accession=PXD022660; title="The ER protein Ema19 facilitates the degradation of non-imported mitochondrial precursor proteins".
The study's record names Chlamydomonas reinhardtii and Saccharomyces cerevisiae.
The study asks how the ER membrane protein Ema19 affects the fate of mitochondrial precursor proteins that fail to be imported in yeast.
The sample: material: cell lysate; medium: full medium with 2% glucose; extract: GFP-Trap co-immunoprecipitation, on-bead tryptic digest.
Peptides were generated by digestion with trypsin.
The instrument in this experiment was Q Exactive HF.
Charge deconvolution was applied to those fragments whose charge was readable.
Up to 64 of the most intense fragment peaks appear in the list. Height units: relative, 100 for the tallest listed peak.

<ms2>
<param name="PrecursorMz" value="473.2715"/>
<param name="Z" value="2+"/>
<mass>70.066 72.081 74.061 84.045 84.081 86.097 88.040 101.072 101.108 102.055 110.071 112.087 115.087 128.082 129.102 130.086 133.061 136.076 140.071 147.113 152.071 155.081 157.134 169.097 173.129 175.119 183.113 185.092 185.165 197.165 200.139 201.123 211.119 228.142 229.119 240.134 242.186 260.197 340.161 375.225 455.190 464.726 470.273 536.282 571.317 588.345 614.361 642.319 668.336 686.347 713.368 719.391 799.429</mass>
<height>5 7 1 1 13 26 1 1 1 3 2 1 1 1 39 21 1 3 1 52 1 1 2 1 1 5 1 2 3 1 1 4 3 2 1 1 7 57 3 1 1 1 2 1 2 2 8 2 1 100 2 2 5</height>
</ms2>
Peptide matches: {"AREITDIK": "75%", "KAENKDIK": "15%"}
More than one sequence is compatible with the scan.
Peak identities (best match):
* 74.061 = T immonium
* 84.045 = E-H2O immonium
* 84.081 = K-NH3 immonium
* 86.097 = L/I immonium
* 88.040 = D immonium
* 101.108 = K immonium
* 102.055 = E immonium
* 112.087 = R-NH3 immonium
* 129.102 = y1-H2O+
* 130.086 = y1-NH3+
* 147.113 = y1+
* 201.123 = int. DI-CO
* 211.119 = b2-NH3+
* 228.142 = b2+
* 229.119 = int. DI
* 242.186 = y2-H2O+
* 260.197 = y2+
* 340.161 = b3-NH3+
* 375.225 = y3+
* 470.273 = b4+
* 571.317 = b5+
* 668.336 = b6-H2O+
* 686.347 = b6+
* 799.429 = b7+